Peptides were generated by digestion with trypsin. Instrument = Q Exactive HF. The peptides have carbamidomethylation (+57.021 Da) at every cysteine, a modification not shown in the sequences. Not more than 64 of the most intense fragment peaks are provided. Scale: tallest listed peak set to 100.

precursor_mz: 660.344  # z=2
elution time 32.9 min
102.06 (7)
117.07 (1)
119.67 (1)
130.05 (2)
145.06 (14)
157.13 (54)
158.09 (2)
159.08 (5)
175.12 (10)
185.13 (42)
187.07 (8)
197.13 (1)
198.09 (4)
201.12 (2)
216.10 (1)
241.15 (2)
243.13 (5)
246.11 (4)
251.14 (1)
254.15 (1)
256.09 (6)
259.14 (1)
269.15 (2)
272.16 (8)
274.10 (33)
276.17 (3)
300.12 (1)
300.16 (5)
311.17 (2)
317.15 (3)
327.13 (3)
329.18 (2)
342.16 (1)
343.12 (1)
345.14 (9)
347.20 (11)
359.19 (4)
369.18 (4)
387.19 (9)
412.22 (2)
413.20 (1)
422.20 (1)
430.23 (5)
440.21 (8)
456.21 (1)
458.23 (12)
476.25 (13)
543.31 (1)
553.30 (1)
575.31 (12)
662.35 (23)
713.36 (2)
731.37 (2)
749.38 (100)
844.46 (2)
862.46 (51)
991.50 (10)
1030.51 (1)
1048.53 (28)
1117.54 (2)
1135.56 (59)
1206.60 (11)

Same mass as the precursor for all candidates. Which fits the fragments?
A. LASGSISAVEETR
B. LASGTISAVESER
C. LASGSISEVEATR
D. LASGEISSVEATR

LASGEISSVEATR (D).

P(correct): 0.99
Fragment matches: 175.12: y1 | 276.17: y2 | 347.20: y3 | 476.25: y4 | 575.31: y5 | 662.35: y6 | 749.38: y7 | 862.46: y8 | 991.50: y9 | 1048.53: y10 | 1135.56: y11 | 1206.60: y12 | 185.13: b2 | 272.16: b3 | 329.18: b4 | 458.23: b5 | 158.09: y1-NH3 | 259.14: y2-NH3 | 731.37: y7-H2O | 1030.51: y10-H2O | 1117.54: y11-H2O | 254.15: b3-H2O | 311.17: b4-H2O | 440.21: b5-H2O | 553.30: b6-H2O | 157.13: a2 | 430.23: a5 | 117.07: SG-CO internal | 145.06: SG internal | 159.08: AS internal | 187.07: GE internal | 198.09: ASG-H2O internal | 201.12: IS internal | 216.10: ASG internal | 243.13: EI internal | 256.09: SGE-H2O internal | 274.10: SGE internal | 300.16: GEI internal | 345.14: ASGE internal | 387.19: SGEI internal | 102.06: imm E